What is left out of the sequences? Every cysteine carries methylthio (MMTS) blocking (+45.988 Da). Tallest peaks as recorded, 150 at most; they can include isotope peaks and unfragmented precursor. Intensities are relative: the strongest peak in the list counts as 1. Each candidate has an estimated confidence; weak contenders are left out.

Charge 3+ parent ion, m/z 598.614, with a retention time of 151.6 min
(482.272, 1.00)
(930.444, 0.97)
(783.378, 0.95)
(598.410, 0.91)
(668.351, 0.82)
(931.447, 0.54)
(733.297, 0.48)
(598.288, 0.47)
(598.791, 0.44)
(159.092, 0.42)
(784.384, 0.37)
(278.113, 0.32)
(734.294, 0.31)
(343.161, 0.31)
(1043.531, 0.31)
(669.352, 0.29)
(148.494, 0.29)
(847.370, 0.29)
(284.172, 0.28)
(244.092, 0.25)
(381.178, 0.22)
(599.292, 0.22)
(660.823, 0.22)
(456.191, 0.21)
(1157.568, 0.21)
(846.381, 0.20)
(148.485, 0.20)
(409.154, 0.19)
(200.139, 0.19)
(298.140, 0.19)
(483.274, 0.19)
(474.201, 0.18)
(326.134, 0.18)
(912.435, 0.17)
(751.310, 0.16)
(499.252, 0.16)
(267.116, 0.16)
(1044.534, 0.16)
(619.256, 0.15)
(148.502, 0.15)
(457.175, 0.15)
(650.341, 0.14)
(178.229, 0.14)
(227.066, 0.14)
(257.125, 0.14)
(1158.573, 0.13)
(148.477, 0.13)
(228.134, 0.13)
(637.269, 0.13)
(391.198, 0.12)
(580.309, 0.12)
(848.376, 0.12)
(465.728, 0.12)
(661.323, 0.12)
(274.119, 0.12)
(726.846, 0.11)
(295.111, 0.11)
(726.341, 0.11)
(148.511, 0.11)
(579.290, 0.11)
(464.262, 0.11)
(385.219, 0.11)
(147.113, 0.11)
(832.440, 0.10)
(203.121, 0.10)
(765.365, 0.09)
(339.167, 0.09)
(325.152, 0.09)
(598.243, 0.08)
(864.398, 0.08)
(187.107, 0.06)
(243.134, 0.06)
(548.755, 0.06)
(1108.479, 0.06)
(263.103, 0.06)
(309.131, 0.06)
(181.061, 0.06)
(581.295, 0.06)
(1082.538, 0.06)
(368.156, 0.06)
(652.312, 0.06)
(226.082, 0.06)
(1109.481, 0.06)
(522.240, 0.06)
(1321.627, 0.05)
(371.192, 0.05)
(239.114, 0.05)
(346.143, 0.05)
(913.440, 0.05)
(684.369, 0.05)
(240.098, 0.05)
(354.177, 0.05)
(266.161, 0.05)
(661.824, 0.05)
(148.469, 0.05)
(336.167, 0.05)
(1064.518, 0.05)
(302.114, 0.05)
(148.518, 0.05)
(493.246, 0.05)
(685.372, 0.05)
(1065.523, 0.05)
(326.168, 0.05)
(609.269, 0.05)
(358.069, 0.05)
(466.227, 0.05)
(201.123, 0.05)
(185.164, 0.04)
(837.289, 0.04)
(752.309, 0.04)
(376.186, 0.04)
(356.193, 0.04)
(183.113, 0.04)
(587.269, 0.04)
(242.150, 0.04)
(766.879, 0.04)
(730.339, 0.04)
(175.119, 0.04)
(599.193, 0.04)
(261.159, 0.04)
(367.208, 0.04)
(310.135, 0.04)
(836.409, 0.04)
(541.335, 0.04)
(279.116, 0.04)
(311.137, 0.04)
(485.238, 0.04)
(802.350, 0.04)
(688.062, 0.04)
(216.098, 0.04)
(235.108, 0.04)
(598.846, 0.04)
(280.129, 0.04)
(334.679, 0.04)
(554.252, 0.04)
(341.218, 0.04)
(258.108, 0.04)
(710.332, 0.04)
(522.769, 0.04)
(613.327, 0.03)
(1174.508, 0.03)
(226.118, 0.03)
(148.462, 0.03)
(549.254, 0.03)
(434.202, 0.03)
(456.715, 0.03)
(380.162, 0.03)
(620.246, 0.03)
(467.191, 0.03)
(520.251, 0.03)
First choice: QDVMYNLFDWPTHK
Chance of being right: 99%
PTMs: none
Intensity explained: 68%
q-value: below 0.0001
Taxon: Mus musculus
Assigned peaks:
| m/z | ion |
|---|---|
| 147.113 | y1 +K |
| 284.172 | y2 +H |
| 385.219 | y3 +T |
| 482.272 | y4 +P |
| 668.351 | y5 +W |
| 334.679 | y5 2+ |
| 783.378 | y6 +D |
| 930.444 | y7 +F |
| 465.728 | y7 2+ |
| 1043.531 | y8 +L |
| 1157.568 | y9 +N |
| 579.290 | y9 2+ |
| 660.823 | y10 2+ +Y |
| 726.341 | y11 2+ +M |
| 244.092 | b2 +QD |
| 343.161 | b3 +V |
| 474.201 | b4 +M |
| 637.269 | b5 +Y |
| 751.310 | b6 +N |
| 864.398 | b7 +L |
| 266.161 | y2-H2O |
| 367.208 | y3-H2O |
| 464.262 | y4-H2O |
| 650.341 | y5-H2O |
| 326.168 | y5-NH3 2+ |
| 765.365 | y6-H2O |
| 912.435 | y7-H2O |
| 652.312 | y10-NH3 2+ |
| 226.082 | b2-H2O |
| 227.066 | b2-NH3 |
| 325.152 | b3-H2O |
| 326.134 | b3-NH3 |
| 456.191 | b4-H2O |
| 457.175 | b4-NH3 |
| 619.256 | b5-H2O |
| 733.297 | b6-H2O |
| 846.381 | b7-H2O |
| 847.370 | b7-NH3 |
| 1108.479 | b9-H2O |
| 216.098 | a2 |
| 609.269 | a5 |
| 200.139 | int NL-CO |
| 228.134 | int NL |
| 235.108 | int FD-CO |
| 239.114 | int TH |
| 261.159 | int LF |
| 263.103 | int FD |
| 267.116 | int MY-CO |
| 274.119 | int DW-CO |
| 278.113 | int YN |
| 295.111 | int MY |
| 302.114 | int DW |
| 336.167 | int PTH |
| 346.143 | int DVM |
| 376.186 | int LFD |
| 391.198 | int YNL |
| 409.154 | int MYN |
| 522.240 | int MYNL |
| 159.092 | imm W |
| 279.116 | int YN 13C |
| 466.227 | y7 2+ 13C |
| 483.274 | y4 13C |
| 661.323 | y10 2+ 13C |
| 661.824 | y10 2+ 13C2 |
| 669.352 | y5 13C |
| 726.846 | y11 2+ 13C |
| 734.294 | b6-H2O 13C |
| 752.309 | b6 13C |
| 784.384 | y6 13C |
| 848.376 | b7-NH3 13C |
| 913.440 | y7-H2O 13C |
| 931.447 | y7 13C |
| 1044.534 | y8 13C |
| 1109.481 | b9-H2O 13C |
| 1158.573 | y9 13C |

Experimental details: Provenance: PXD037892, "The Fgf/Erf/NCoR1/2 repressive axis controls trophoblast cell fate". The sample derives from Mus musculus. The peptides result from digestion with trypsin. MS2 fragmentation method: HCD.